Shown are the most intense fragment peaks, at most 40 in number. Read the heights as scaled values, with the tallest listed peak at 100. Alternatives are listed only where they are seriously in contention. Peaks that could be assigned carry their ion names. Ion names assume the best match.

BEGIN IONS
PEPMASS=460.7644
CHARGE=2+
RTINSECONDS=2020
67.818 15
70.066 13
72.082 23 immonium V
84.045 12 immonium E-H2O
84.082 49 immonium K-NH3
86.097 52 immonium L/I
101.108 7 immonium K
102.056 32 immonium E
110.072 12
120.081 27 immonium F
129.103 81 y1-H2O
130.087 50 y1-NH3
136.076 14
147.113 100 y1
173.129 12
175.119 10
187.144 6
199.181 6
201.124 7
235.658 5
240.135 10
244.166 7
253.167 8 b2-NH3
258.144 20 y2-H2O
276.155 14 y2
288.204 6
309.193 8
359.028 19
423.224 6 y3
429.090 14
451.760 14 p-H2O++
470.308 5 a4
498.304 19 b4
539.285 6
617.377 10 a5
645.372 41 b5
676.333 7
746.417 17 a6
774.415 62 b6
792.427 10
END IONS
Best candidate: LREVFEK - likely / LLRDFEK - unlikely / IREVFEK - unlikely

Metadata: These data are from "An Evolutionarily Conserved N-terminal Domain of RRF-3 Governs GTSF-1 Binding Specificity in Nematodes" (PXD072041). Organisms in this study: Caenorhabditis briggsae and Pristionchus pacificus. Experimental condition: material: whole animals (gravid adults); genotype: wild type; treatment: IgG control (rabbit IgG); time: adult; extract: immunoprecipitation. The enzyme used for digestion was trypsin. Fragmentation was carried out by HCD, with Q Exactive Plus as the instrument.